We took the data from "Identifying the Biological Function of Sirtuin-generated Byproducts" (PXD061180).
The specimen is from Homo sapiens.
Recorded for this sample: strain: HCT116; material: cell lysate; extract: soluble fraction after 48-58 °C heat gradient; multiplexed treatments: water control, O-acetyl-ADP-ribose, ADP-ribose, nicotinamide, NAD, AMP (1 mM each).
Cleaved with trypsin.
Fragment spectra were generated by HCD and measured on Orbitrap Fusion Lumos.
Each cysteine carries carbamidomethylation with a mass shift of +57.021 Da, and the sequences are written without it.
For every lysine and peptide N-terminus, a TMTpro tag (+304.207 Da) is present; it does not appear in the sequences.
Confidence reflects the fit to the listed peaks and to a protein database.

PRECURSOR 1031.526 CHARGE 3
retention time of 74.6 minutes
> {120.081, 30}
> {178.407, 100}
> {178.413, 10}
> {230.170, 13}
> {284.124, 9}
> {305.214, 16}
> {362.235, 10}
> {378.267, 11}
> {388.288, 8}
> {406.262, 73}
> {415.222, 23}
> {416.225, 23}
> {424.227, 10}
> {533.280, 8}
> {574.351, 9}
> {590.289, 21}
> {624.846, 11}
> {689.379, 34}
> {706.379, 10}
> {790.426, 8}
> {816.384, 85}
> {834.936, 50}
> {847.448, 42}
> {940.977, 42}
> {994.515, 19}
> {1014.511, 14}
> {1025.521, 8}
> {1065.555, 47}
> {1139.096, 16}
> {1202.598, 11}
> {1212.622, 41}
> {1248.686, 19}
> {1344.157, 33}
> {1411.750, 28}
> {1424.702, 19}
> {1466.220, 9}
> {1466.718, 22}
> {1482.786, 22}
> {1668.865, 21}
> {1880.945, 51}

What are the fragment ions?
120.081 -> immonium F | 284.124 -> int(PAD) | 305.214 -> cleaved tag | 378.267 -> a1+ | 406.262 -> b1+ | 416.225 -> y4+ | 574.351 -> b3+ | 590.289 -> y6+ | 624.846 -> y9++ | 689.379 -> b4+ | 706.379 -> y10++ | 790.426 -> b5+ | 816.384 -> y8+ | 834.936 -> y12++ | 847.448 -> b6+ | 940.977 -> y14++ | 994.515 -> b7+ | 1014.511 -> y15++ | 1025.521 -> precursor-H2O+++ | 1065.555 -> b8+ | 1139.096 -> b15++ | 1202.598 -> y19++ | 1212.622 -> b9+ | 1248.686 -> y9+ | 1344.157 -> y22++ | 1411.750 -> y10+ | 1424.702 -> b11+ | 1482.786 -> y11+ | 1668.865 -> y12+ | 1880.945 -> y14+

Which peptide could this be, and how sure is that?
TPADTGFAFPDWAYKPESSPGSR
Certainty: 0.99

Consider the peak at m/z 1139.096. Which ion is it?
m/z: 1139.096 | Ion: b15++ | Description: the first 15 residues (TPADTGFAFPDWAYK), charge 2+

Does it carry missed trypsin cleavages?
None were missed.